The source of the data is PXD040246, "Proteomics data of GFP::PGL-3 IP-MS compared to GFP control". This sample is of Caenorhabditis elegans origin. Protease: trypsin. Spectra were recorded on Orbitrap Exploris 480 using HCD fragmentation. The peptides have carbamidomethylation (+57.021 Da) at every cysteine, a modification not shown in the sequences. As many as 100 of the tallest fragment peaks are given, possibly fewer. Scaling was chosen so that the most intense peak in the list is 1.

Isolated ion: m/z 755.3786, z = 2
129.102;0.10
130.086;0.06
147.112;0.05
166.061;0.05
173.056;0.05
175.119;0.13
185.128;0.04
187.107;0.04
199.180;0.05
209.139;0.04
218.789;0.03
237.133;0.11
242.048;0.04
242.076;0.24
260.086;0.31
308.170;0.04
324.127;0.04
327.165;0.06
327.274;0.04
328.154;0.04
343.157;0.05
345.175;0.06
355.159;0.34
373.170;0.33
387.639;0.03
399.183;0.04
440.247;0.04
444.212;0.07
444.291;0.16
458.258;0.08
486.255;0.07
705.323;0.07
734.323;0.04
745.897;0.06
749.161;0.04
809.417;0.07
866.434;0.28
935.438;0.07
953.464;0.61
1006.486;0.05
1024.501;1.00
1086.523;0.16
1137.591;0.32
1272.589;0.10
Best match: DGSLIASGSYDGLVR (secure)
Backbone bonds with an ion: 9 of 14
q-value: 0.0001
Protein match: WD repeat-containing protein wdr-5.1 (wdr-5.1, Q17963)
Position in protein: 224-238
Organism: Caenorhabditis elegans
Observed mass: 1508.743 Da
Order taken from the database: D1-G2, S9-D11, G12-V14
Labelled peaks: 173.056: b2; 175.119: y1; 185.128: internal IA; 242.076: b3-H2O; 260.086: b3; 345.175: a4; 355.159: b4-H2O; 373.170: b4; 444.291: y4; 458.258: a5; 486.255: b5; 809.417: y7; 866.434: y8; 953.464: y9; 1006.486: y10-H2O; 1024.501: y10; 1137.591: y11